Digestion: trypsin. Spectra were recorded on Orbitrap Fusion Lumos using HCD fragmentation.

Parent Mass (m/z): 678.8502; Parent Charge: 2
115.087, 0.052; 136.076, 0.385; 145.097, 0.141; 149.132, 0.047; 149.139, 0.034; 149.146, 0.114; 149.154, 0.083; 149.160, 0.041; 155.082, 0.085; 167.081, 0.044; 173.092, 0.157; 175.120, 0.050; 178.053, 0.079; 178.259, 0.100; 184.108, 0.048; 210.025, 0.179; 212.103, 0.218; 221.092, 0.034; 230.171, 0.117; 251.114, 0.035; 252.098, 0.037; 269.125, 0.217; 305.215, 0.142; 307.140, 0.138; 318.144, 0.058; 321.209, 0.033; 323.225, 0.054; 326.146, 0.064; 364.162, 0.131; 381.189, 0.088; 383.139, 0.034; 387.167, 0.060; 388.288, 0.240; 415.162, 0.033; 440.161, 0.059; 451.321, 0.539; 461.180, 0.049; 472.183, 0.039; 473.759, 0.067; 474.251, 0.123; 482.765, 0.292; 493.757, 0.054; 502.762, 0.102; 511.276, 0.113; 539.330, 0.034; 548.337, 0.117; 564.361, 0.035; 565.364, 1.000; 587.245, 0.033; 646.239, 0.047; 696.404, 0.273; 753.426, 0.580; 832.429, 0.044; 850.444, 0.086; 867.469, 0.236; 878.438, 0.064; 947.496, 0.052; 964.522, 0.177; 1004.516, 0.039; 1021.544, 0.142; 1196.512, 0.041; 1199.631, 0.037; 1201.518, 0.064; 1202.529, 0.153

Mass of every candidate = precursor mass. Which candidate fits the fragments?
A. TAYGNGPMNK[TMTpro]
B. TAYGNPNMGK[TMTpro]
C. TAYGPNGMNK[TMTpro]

Final answer: C, TAYGPNGMNK[TMTpro].

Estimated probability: 99%
Ion assignments: y1 = 451.32 | y2 = 565.36 | y3 = 696.40 | y4 = 753.43 | y5 = 867.47 | y6 = 964.52 | y6^2+ = 482.77 | y7 = 1021.54 | y7^2+ = 511.28 | b2 = 173.09 | y2-NH3 = 548.34 | y5-NH3 = 850.44 | y6-NH3 = 947.50 | y6-NH3^2+ = 474.25 | y7-NH3 = 1004.52 | y7-NH3^2+ = 502.76 | b2-H2O = 155.08 | b3-H2O = 318.14 | b6-NH3 = 587.25 | a2 = 145.10 | PN-CO internal = 184.11 | PN internal = 212.10 | YG internal = 221.09 | GPN internal = 269.13 | GPNG internal = 326.15 | imm. Y = 136.08 | intact tag = 305.22